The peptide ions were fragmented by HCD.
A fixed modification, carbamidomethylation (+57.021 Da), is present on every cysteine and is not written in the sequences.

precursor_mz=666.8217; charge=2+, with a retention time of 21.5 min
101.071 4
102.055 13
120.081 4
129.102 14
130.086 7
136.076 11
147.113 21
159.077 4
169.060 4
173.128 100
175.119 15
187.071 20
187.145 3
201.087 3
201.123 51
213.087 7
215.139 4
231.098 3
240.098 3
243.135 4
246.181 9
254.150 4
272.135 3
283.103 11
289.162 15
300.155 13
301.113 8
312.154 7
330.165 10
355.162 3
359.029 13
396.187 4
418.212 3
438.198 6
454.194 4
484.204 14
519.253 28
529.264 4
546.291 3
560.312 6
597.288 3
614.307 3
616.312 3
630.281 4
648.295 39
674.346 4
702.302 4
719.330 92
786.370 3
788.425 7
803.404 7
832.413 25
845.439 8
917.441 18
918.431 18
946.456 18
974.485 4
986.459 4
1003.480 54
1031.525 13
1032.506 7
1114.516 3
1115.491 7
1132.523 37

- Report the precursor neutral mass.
  1331.629 Da, the result of (m/z minus 1.00728) times 2.

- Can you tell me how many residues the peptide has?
  It has 12 residues.

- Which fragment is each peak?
  y1+: 175.12
y2+: 289.16
y4+: 519.25
y5+: 648.30
y6+: 719.33
y7+: 832.41
y8+: 946.46
y9+: 1003.48
y10+: 1132.52
b2+: 201.12
b3+: 330.17
b6+: 614.31
y2-NH3+: 272.14
y5-H2O+: 630.28
y6-NH3+: 702.30
y9-NH3+: 986.46
y10-H2O+: 1114.52
y10-NH3+: 1115.49
b3-H2O+: 312.15
b5-NH3+: 484.20
b6-NH3+: 597.29
a2+: 173.13
int EG-CO: 159.08
int EG-H2O: 169.06
int EG: 187.07
int AE: 201.09
int ET-H2O: 213.09
int LE-CO: 215.14
int ET: 231.10
int LE: 243.14
int EGN-H2O: 283.10
int LEG: 300.16
int EGN: 301.11
imm(E): 102.06

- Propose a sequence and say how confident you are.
    SLEGNLAETENR (0.99)